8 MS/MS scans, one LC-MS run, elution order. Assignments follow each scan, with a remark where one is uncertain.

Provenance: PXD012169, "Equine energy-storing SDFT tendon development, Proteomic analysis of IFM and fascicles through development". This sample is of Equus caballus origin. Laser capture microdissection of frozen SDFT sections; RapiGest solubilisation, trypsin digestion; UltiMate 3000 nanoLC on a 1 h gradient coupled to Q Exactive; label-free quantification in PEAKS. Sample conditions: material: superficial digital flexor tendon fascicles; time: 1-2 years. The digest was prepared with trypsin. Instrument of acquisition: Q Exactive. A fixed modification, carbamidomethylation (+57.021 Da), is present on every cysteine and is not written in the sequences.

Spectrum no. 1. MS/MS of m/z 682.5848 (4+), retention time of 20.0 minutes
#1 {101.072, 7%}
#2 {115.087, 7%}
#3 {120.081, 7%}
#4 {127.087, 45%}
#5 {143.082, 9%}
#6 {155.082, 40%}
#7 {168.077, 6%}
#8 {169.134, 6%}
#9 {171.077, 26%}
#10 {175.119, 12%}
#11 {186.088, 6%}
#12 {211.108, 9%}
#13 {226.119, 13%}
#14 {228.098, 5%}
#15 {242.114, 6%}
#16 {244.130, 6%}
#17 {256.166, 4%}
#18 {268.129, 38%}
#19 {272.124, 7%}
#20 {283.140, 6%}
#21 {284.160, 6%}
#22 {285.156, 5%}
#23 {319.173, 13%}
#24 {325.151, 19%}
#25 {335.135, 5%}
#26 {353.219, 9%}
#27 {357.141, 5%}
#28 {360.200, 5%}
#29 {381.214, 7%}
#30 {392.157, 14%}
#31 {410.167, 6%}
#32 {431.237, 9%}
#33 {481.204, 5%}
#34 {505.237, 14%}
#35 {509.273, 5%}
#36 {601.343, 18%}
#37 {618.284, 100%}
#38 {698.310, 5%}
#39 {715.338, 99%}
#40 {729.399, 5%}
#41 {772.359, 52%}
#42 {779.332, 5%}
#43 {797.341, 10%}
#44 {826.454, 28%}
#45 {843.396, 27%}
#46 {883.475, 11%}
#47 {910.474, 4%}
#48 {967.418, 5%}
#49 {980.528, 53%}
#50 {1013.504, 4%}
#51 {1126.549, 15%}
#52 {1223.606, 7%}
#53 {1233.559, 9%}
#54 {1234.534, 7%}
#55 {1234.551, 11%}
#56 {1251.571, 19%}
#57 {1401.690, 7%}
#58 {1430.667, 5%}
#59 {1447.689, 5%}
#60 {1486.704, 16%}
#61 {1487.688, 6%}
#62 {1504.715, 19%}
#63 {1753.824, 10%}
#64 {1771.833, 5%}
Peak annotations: y1+ +R 175.119, y3+ +SG 319.173, y5+ +GE 505.237, y6+ +P(ox) 618.284, y7+ +P 715.338, y8+ +G 772.359, y9+ +A 843.396, y11+ +GL 1013.504, y12+ +P(ox) 1126.549, y13+ +P 1223.606, b2+ +QG 186.088, b3+ +P 283.140, b14+ 1251.571, b16+ +PV 1447.689, b17+ +G 1504.715, b20+ +PP(ox)G 1771.833, y7-NH3+ 698.310, b2-H2O+ 168.077, b5-NH3+ 410.167, b6-NH3+ 481.204, b11-NH3+ 967.418, b14-H2O+ 1233.559, b14-NH3+ 1234.551, b16-NH3+ 1430.667, b17-H2O+ 1486.704, b17-NH3+ 1487.688, b20-H2O+ 1753.824, a1+ 101.072, internal GP-CO 127.087, internal P(ox)G-CO 143.082, internal GP 155.082, internal P(ox)G 171.077, internal PP(ox) 211.108, internal AGP 226.119, internal GPS 242.114, internal GPP(ox) 268.129, internal P(ox)GL 284.160, internal GPP(ox)G 325.151, internal PP(ox)GL 381.214, internal PP(ox)GLAG 509.273
Peptide candidates:
1) QGPSGASGERGPP(ox)GPVGPP(ox)GLAGPP(ox)GESGR (35%)

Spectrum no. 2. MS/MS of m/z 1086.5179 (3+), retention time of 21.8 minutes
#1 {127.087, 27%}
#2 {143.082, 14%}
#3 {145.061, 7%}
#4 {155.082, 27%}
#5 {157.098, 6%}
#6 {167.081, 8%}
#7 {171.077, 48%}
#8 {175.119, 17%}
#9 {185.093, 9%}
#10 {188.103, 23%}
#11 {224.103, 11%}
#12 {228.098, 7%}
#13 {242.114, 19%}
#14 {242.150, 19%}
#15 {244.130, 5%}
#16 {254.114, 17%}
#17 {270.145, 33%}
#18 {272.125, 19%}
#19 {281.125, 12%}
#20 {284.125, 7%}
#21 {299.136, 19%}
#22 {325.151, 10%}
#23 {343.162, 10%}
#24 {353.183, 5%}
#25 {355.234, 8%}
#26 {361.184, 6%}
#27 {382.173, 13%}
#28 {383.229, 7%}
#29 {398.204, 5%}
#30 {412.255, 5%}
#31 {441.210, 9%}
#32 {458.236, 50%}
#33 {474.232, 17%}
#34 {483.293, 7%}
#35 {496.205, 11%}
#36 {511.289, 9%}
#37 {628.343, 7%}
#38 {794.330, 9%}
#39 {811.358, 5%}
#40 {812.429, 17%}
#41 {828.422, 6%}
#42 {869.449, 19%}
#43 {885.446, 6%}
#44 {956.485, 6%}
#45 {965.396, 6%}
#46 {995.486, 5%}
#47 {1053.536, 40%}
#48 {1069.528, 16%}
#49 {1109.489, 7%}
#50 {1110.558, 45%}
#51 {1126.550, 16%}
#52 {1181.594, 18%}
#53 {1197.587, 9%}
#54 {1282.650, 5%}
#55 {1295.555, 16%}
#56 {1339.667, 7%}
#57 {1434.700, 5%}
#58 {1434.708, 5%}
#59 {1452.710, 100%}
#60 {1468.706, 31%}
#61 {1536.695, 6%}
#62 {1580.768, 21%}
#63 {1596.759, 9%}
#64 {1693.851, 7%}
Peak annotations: no ion series assigned
Peptide candidates: none found

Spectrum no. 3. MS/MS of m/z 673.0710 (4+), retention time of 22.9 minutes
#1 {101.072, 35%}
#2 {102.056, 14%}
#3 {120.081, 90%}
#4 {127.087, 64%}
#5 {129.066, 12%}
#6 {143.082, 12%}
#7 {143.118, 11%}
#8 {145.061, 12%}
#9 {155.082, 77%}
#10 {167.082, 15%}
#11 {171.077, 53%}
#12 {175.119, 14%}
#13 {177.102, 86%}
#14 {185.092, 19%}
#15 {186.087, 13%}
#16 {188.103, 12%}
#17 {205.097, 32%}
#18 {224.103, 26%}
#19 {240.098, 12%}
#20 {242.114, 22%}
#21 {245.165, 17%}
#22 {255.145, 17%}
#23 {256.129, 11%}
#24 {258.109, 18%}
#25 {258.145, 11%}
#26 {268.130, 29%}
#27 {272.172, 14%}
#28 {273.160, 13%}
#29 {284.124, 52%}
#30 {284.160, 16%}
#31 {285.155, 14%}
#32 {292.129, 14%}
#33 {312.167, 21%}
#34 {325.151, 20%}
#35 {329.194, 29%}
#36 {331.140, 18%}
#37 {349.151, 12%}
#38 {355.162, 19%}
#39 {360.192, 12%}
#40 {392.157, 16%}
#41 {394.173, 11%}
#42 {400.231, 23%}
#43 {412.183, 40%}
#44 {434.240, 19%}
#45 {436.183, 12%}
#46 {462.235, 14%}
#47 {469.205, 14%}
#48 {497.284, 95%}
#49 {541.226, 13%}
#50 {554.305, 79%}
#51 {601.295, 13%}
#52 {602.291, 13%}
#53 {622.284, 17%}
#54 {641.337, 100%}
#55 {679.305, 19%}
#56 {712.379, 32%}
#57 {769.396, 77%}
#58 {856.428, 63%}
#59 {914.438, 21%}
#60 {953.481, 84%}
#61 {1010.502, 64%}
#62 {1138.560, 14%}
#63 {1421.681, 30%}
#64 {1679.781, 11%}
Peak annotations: y1+ +R 175.119, y2+ +P 272.172, y3+ +G 329.194, y4+ +A 400.231, y5+ +P 497.284, y6+ +G 554.305, y7+ +S 641.337, y8+ +A 712.379, y9+ +G 769.396, y10+ +S 856.428, y11+ +P 953.481, y12+ +G 1010.502, y13+ +Q 1138.560, y16+ +PGE 1421.681, b2+ +GF 205.097, b3+ +S 292.129, b4+ +G 349.151, b5+ +L 462.235, b10+ 914.438, b18+ 1679.781, y2-NH3+ 255.145, y3-NH3+ 312.167, b4-H2O+ 331.140, a2+ 177.102, a5+ 434.240, internal GP-CO 127.087, internal GA 129.066, internal P(ox)G-CO 143.082, internal SG 145.061, internal GP 155.082, internal SP-H2O 167.082, internal P(ox)G 171.077, internal SP 185.092, internal QG 186.087, internal GSP-H2O 224.103, internal EQ-H2O 240.098, internal GSP 242.114, internal EQ 258.109, internal SGL 258.145, internal GPP(ox) 268.130, internal PGE 284.124, internal GPP(ox)G 325.151, internal PP(ox)GS 355.162, internal PGEQ 412.183, internal PGEQG 469.205, internal P(ox)GSPGE 541.226, imm(Q) 101.072, imm(E) 102.056, imm(F) 120.081
Peptide candidates:
1) GFSGLQGPP(ox)GPP(ox)GSPGEQGPSGASGPAGPR (35%)
2) GFSGLQGPP(ox)GPPGSP(ox)GEQGPSGASGPAGPR (25%)
Positional isomers that this scan does not fully resolve.

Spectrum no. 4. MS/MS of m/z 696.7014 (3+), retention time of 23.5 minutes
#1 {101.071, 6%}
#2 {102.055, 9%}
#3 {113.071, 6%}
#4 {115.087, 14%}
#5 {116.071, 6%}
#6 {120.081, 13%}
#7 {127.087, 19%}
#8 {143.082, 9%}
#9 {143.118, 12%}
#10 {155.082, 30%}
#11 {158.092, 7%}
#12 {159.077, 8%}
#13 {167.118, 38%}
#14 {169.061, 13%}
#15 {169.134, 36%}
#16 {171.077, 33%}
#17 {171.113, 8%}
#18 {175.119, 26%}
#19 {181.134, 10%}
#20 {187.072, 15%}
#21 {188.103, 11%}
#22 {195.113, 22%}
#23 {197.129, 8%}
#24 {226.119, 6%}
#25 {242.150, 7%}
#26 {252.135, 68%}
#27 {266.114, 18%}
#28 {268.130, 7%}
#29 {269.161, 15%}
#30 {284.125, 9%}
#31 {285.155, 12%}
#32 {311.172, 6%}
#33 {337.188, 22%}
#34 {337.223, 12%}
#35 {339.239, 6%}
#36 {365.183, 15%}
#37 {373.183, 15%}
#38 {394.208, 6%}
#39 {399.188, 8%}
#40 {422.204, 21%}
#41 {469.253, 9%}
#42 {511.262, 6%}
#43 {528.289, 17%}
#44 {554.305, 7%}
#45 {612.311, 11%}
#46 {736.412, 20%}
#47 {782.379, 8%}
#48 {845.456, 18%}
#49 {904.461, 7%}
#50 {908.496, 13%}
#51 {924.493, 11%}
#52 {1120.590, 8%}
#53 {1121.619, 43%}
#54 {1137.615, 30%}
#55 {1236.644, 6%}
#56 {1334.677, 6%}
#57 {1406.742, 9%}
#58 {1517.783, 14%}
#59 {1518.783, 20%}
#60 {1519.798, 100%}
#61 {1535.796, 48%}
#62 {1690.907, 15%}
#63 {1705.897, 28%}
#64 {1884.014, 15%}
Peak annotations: y1+ +R 175.119, y6+ 528.289, y10+ 924.493, y12+ +GR 1137.615, y16+ 1535.796, y18+ +GL 1705.897, b2+ +EG 187.072, b3+ +P 284.125, b14+ 1334.677, y1-NH3+ 158.092, y6-NH3+ 511.262, y12-NH3+ 1120.590, y16-H2O+ 1517.783, y16-NH3+ 1518.783, y20-H2O+ 1884.014, b2-H2O+ 169.061, b3-H2O+ 266.114, b4-H2O+ 365.183, b5-H2O+ 422.204, a1+ 102.055, a2+ 159.077, internal GPA 226.119, internal GPVG 311.172, internal P(ox)GID 399.188, internal P(ox)GIDGR 612.311
Peptide candidates:
1) EGPVGLP(ox)GIDGRP(ox)GP(ox)IGPAGAR (40%)

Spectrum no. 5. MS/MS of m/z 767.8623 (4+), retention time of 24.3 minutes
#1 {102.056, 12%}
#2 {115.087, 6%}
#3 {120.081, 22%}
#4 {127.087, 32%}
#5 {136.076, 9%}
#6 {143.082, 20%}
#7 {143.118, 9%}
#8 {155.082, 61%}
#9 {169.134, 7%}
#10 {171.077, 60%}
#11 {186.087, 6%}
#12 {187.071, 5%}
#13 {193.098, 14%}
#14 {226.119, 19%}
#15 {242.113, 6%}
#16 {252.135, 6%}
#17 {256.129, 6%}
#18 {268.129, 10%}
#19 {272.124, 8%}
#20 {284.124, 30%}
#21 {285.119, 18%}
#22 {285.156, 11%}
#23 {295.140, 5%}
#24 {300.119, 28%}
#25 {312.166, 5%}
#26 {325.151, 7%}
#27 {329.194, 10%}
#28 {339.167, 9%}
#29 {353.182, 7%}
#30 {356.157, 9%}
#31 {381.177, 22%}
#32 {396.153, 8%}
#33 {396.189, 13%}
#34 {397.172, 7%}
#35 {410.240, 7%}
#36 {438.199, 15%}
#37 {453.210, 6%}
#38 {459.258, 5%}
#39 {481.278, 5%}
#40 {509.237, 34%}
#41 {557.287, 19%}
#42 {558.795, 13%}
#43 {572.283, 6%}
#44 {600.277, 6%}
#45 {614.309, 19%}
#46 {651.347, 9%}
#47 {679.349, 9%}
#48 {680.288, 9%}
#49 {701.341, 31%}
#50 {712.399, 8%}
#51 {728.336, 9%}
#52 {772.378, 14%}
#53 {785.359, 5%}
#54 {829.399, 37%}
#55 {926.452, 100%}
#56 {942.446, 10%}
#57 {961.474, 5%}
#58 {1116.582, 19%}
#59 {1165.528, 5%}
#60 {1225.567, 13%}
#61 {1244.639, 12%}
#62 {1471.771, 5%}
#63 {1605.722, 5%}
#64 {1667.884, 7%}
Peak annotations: y3+ +GPR 329.194, y5+ +PM 557.287, y6+ +G 614.309, y7+ +S 701.341, y8+ +A 772.378, y9+ +G 829.399, y10+ +P 926.452, y13+ +P(ox)GE 1225.567, y17+ 1605.722, y3-NH3+ 312.166, a2+ 143.118, internal PGA 226.119, internal P(ox)GA 242.113, internal GPP 252.135, internal P(ox)GP 268.129, internal PGE 284.124, internal GEP(ox) 300.119, internal GPP(ox)G 325.151, internal PP(ox)GA 339.167, internal P(ox)GPP(ox) 381.177, internal P(ox)GPQ 396.189, internal PGEP(ox) 397.172, internal P(ox)GPP(ox)G 438.199, internal P(ox)GPQG 453.210, internal P(ox)GPP(ox)GA 509.237, internal P(ox)GPQGF 600.277, imm(E) 102.056, imm(F) 120.081
Peptide candidates:
1) GLP(ox)GPP(ox)GAP(ox)GPQGFQGPPGEP(ox)GEPGASGPMGPR (15%)
2) GLP(ox)GPP(ox)GAPGPQGFQGPP(ox)GEP(ox)GEPGASGPMGPR (10%)
Positional isomers that this scan does not fully resolve.

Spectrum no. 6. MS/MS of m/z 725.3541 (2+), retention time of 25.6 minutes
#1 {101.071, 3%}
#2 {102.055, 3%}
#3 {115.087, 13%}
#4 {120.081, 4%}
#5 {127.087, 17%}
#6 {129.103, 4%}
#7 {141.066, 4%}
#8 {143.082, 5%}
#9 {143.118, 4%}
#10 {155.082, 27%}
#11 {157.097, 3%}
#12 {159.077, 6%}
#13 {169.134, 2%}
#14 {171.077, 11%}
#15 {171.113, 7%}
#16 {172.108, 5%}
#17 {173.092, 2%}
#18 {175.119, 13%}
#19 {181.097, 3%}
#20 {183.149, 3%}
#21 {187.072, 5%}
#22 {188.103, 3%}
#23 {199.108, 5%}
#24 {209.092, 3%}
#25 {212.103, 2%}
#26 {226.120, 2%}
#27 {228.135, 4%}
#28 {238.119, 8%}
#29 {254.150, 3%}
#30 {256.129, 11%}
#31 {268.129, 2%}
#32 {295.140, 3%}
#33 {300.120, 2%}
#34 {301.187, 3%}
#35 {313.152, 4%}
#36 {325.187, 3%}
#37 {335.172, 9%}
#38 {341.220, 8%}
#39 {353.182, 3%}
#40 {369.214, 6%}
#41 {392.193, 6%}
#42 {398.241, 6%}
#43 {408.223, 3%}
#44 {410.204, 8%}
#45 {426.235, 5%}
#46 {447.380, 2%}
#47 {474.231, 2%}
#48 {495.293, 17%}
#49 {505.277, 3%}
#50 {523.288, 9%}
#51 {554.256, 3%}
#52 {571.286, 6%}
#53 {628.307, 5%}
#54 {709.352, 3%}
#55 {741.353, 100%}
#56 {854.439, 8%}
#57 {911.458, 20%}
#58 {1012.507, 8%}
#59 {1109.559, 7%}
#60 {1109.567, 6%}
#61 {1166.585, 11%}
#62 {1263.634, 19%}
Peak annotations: y1+ +R 175.119, y4+ +P(ox)GE 474.231, y5+ +P 571.286, y6+ +G 628.307, y7+ +P(ox) 741.353, y8+ +L 854.439, y9+ +G 911.458, y10+ +T 1012.507, y11+ +P 1109.559, y12+ +G 1166.585, y13+ +P 1263.634, b2+ +GE 187.072, b8+ 709.352, y5-NH3+ 554.256, a2+ 159.077, a3+ 256.129, internal PG-CO 127.087, internal P(ox)G-CO 143.082, internal GL-CO 143.118, internal PG 155.082, internal P(ox)G 171.077, internal GL 171.113, internal PT-H2O 181.097, internal PT 199.108, internal P(ox)GP 268.129, internal P(ox)GE 300.120, internal GPTG 313.152, internal PGPT 353.182, internal PTGL 369.214, internal PGPTG 410.204, internal PGPTGL 523.288, imm(E) 102.055
Peptide candidates:
1) GEPGPTGLP(ox)GPP(ox)GER (75%)

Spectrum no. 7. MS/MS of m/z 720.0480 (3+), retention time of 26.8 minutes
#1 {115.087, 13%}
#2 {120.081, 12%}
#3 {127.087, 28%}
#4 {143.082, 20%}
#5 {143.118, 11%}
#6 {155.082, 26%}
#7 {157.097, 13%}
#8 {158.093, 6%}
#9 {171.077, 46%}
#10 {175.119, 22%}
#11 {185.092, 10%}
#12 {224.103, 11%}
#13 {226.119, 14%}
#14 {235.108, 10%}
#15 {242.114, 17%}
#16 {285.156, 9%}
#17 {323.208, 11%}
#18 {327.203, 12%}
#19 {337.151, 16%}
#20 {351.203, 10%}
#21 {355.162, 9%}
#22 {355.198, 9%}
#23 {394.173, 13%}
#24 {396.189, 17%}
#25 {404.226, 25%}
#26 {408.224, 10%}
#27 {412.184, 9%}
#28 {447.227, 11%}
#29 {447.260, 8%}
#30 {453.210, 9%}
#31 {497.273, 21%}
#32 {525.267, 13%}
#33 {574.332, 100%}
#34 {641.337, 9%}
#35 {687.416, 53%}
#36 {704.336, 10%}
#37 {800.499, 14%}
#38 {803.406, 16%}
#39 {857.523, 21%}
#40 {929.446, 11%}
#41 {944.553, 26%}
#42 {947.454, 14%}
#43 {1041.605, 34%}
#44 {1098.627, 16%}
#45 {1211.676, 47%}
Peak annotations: y1+ +R 175.119, y4+ +TGA 404.226, y6+ +GI 574.332, y7+ +I 687.416, y8+ +L 800.499, y9+ +G 857.523, y10+ +S 944.553, y11+ +P 1041.605, y12+ +G 1098.627, y13+ +P(ox) 1211.676, b3+ +GSP 242.114, b5+ +GP 396.189, b11+ 947.454, y1-NH3+ 158.093, b3-H2O+ 224.103, b11-H2O+ 929.446, internal PG-CO 127.087, internal P(ox)G-CO 143.082, internal PG 155.082, internal GV 157.097, internal P(ox)G 171.077, internal SP 185.092, internal PQ 226.119, internal P(ox)GPS 355.162, internal PSGL 355.198, internal P(ox)GPSG 412.184, internal P(ox)GPSGL 525.267
Peptide candidates:
1) GSPGPQGPP(ox)GVP(ox)GPSGLIGITGAR (35%)
2) GSP(ox)GPQGPPGVP(ox)GPSGLIGITGAR (25%)
3) GSPGP(ox)QGPPGVP(ox)GPSGLIGITGAR (10%)
Positional isomers that this scan does not fully resolve.

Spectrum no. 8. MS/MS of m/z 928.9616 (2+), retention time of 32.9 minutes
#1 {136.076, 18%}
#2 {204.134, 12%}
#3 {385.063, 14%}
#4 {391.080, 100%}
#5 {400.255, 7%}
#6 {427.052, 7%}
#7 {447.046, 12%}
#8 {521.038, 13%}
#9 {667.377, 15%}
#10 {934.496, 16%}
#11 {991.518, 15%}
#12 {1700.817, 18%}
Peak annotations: y2+ +GK 204.134, y4+ +PV 400.255, y7+ +PP(ox)G 667.377, y10+ +PP(ox)G 934.496, y11+ +G 991.518, y19+ 1700.817
Peptide candidates:
1) VGP(ox)P(ox)GPSGNAGPP(ox)GPP(ox)GPVGK (15%)
2) VGPP(ox)GP(ox)SGNAGPP(ox)GPP(ox)GPVGK (15%)
Positional isomers that this scan does not fully resolve.